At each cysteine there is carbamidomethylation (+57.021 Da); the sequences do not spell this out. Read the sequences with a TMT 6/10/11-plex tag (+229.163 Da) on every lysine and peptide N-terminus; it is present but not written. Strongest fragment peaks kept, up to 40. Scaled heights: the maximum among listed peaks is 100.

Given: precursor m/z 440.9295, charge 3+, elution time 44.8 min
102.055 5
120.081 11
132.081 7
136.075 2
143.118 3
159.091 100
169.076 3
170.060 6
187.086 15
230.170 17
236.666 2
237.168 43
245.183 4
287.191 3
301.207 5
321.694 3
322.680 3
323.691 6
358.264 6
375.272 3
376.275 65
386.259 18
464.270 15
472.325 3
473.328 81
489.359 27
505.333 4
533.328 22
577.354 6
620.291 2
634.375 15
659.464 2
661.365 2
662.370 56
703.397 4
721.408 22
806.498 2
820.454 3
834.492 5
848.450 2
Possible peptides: {"GVFEWPK": "99%"}
Molecular formula: C59[13C]8H99N11[15N]2O14
Calculated mass: 1319.7644 Da
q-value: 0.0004
Taxon: Oceanidesulfovibrio marinus
Neutral mass: 1319.767 Da
Order not fixed by the main ion series: none
Ion assignments: 376.275 y1; 473.328 y2; 237.168 y2^2+; 287.191 b1; 386.259 b2; 533.328 b3; 662.370 b4; 848.450 b5; 321.694 y3-NH3^2+; 358.264 a2; 505.333 a3; 634.375 a4; 820.454 a5; 102.055 Imm-E; 120.081 Imm-F; 159.091 Imm-W; 230.170 whole tag
Likely co-fragmented peptide: AYISGLLK [z=3] - 464.270 b2; 489.359 y2; 577.354 b3; 659.464 y4; 721.408 b5; 834.492 b6

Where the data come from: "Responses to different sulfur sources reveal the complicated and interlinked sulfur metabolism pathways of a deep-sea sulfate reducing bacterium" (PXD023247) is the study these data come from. The sample analysed here came from Oceanidesulfovibrio marinus. The sample: run type: fraction series; strain: CS1; material: cells. Protease used: trypsin. Instrument and fragmentation method: Q Exactive Plus, HCD.